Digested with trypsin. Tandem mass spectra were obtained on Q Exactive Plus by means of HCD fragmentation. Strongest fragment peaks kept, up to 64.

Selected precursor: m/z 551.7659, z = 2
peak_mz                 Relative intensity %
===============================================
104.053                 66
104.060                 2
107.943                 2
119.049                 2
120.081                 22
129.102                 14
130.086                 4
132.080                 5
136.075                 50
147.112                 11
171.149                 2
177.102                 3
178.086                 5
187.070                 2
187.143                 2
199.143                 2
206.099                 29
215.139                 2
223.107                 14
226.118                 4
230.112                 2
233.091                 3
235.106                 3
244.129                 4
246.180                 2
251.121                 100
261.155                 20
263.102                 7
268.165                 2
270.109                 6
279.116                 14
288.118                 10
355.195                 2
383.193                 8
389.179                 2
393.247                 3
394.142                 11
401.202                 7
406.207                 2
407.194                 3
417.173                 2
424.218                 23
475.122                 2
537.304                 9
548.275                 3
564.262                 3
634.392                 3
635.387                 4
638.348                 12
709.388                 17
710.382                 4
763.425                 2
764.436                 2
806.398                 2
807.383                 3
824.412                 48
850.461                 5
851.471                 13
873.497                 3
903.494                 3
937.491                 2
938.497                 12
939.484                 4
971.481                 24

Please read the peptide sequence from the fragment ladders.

Precursor neutral mass is 1101.517 Da (m/z 551.7659, charge state 2+).

y series, read from the C-terminus, starting from water plus a proton (19.018):
y1 147.112: +128.094 = K
y2 261.155: +114.043 = N
y3 424.218: +163.063 = Y
y4 537.304: +113.086 = L/I
y5 638.348: +101.044 = T
y6 709.388: +71.040 = A
y7 824.412: +115.024 = D
y8 971.481: +147.069 = F
Whole peptide (MH+) minus the last y ion: 131.04 = M

b-ion series, N-terminus onward, starting at 1.007 (a proton):
b2 279.116: +278.109 = a mass that would fit D + Y, or F + M
b3 394.142: +115.026 = D

Matched peptide: MFDATLYNK. Calculated mass: 1101.516 Da. The masses do not tell L from I, so that choice is not read from the ladders.

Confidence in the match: 99%
Ion assignments: 147.11 y1, 261.16 y2, 424.22 y3, 537.30 y4, 638.35 y5, 709.39 y6, 355.20 y6²⁺, 824.41 y7, 971.48 y8, 279.12 b2, 394.14 b3, 129.10 y1-H2O, 130.09 y1-NH3, 244.13 y2-NH3, 406.21 y3-H2O, 407.19 y3-NH3, 806.40 y7-H2O, 807.38 y7-NH3, 251.12 a2, 187.07 int. DA, 187.14 int. TL-CO, 215.14 int. TL, 235.11 int. FD-CO, 263.10 int. FD, 270.11 int. DAT-H2O, 288.12 int. DAT, 401.20 int. DATL, 104.05 immonium M, 120.08 immonium F, 136.08 immonium Y
Apparently also in the isolation window: YSSELQFVK/2 at m/z 550.79, with 246.18 y2, 393.25 y3, 634.39 y5, 850.46 y7, 937.49 y8